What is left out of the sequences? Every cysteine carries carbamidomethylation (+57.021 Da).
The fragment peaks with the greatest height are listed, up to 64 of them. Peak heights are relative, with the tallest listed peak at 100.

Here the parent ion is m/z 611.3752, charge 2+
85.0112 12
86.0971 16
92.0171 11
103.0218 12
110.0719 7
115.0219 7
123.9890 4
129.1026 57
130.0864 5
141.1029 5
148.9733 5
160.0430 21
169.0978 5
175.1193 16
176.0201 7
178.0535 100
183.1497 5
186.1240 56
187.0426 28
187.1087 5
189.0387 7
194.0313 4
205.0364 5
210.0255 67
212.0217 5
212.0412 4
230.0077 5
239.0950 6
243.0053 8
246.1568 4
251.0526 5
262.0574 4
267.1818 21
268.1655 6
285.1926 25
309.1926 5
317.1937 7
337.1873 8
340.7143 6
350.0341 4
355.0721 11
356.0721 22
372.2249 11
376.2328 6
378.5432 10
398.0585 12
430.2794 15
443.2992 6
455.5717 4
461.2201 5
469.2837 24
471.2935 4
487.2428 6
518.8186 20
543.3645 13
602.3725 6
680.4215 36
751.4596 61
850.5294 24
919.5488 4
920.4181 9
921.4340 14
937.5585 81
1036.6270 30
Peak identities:
y1 +R	175.1193
y2 +A	246.1568
y3 +A	317.1937
y4 +L	430.2794
y5 +L	543.3645
y6 +H	680.4215
y6 2+	340.7143
y7 +A	751.4596
y7 2+	376.2328
y8 +V	850.5294
y9 +S	937.5585
y9 2+	469.2837
y10 +V	1036.6270
y10 2+	518.8186
b2 +GK	186.1240
b3 +V	285.1926
b4 +S	372.2249
b5 +V	471.2935
y9-H2O	919.5488
b2-NH3	169.0978
b3-H2O	267.1818
b3-NH3	268.1655
a5	443.2992
prec-H2O 2+	602.3725
internal-VS	187.1087
imm(L/I)	86.0971
imm(H)	110.0719
Assignment: GKVSVAHLLAAR
P(correct): 99%
Not ruled out: n/a
Molecular formula: C54H96N18O14
Calculated monoisotopic mass: 1220.7353 Da
Error: +0.4 ppm
Backbone bonds with an ion: 10 of 11
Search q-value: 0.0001
From protein: Protein FAM98A (Fam98a, Q3TJZ6)
Precursor neutral mass: 1220.736 Da

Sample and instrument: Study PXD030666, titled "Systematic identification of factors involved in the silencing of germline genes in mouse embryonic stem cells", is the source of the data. The sample is from Mus musculus. Recorded for this sample: material: embryonic stem cells; genotype: Usp7 knockout; treatment: anti-USP7 immunoprecipitation; extract: USP7 immunoprecipitate. Protease for the digest: trypsin. Acquisition was done on Q Exactive Plus.